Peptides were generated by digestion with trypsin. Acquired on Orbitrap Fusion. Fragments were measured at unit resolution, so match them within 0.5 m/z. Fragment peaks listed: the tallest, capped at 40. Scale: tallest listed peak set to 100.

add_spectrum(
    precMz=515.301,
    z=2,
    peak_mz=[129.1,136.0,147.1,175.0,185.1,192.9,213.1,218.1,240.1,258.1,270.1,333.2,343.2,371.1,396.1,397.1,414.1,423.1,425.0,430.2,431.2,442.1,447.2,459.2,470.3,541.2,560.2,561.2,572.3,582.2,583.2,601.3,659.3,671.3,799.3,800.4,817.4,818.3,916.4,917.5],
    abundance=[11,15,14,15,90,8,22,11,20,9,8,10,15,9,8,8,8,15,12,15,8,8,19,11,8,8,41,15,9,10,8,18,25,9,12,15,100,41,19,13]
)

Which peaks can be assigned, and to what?
y1-H2O = 129.1, y1 = 147.1, a2 = 185.1, b2 = 213.1, y2 = 218.1, b3 = 270.1, y3 = 333.2, a4 = 343.2, b4 = 371.1, y4-NH3 = 430.2, y4 = 447.2, b5 = 470.3, y5 = 560.2, y5 13C = 561.2, y6 = 659.3, y8-NH3 = 800.4, y8 = 817.4, y8 13C = 818.3, y9 = 916.4, y9 13C = 917.5

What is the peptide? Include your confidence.
1. IVGTVLNDAK (prob. 0.99)

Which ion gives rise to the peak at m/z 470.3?
You are looking at b5 at m/z 470.3, which corresponds to the first 5 residues (IVGTV), charge 1+.

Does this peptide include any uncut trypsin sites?
Count: 0.